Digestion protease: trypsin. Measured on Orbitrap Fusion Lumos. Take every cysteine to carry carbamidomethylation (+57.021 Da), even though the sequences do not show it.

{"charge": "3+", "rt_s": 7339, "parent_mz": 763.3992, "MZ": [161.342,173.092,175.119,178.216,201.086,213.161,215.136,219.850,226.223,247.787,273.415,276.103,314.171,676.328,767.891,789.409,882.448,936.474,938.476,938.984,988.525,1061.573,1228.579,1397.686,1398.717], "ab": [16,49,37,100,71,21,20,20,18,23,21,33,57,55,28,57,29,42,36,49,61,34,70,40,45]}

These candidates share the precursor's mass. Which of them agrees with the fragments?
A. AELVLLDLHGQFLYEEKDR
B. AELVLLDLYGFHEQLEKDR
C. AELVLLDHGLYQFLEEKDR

It is C, AELVLLDHGLYQFLEEKDR.

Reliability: secure, 99%
Peak labels:
y1+	175.119
y5+	676.328
y6+	789.409
y7+	936.474
y11+	1397.686
y12++	767.891
y15++	938.476
b2+	201.086
b3+	314.171
a2+	173.092
int LV	213.161
y15++ 13C	938.984